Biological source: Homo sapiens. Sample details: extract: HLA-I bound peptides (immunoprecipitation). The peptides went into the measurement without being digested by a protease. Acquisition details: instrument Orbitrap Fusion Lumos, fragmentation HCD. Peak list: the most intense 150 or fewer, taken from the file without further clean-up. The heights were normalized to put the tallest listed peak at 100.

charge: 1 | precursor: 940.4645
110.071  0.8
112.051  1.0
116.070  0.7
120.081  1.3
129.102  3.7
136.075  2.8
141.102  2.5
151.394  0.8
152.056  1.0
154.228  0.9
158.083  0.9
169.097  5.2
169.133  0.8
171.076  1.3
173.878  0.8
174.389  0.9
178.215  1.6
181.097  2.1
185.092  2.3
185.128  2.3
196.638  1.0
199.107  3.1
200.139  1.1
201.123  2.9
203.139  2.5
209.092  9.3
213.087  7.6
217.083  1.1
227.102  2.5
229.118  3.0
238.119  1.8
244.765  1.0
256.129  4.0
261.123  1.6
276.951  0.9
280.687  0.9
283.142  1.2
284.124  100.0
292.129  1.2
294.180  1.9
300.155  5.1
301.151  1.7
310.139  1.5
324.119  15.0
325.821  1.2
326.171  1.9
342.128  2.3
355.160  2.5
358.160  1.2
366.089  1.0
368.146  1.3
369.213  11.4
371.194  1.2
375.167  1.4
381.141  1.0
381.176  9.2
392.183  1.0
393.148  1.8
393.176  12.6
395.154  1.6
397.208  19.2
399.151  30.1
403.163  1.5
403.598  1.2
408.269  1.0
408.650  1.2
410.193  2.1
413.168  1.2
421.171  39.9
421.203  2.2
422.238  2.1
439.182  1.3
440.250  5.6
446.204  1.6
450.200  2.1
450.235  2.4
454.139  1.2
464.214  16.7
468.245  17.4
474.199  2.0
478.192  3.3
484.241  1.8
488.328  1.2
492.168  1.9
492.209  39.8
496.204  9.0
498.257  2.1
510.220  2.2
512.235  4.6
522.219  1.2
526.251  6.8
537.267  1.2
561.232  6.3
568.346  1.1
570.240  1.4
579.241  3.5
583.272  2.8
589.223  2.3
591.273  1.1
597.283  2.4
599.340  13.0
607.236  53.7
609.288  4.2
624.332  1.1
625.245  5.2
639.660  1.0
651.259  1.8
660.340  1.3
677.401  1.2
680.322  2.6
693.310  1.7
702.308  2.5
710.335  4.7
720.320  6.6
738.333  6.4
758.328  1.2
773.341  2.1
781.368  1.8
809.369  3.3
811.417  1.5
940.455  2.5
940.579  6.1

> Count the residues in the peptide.
The peptide is 9 residues long.

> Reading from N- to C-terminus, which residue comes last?
Leucine or isoleucine (L/I)

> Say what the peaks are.
185.128: y(2)-H2O, 199.107: a(2), 203.139: y(2), 227.102: b(2), 284.124: int DPA, 300.155: int ADL, 310.139: int PDP, 342.128: b(3), 371.194: int ADLA, 381.176: int PDPA, 397.208: int PADL, 399.151: int DPAD, 421.171: b(4)-H2O, 439.182: b(4), 468.245: int PADLA, 492.209: b(5)-H2O, 496.204: int PDPAD, 510.220: b(5), 599.340: y(6), 607.236: b(6)-H2O, 609.288: int PDPADL, 625.245: b(6), 710.335: a(7), 720.320: b(7)-H2O, 738.333: b(7), 781.368: a(8), 809.369: b(8), 811.417: y(8), 940.455: precursor

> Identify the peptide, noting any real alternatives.
EPDPADLAL
Reliability: 99%

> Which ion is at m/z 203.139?
m/z 203.139 is labelled y(2), which refers to the last 2 residues (AL), charge 1+.

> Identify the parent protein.
Hepatic leukemia factor (HLF, Q16534), residues 176 to 184; it is shared, with other genes numbering 1.

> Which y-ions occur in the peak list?
y2, y6 and y8.

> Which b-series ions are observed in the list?
b2, b3, b4, b5, b6, b7 and b8.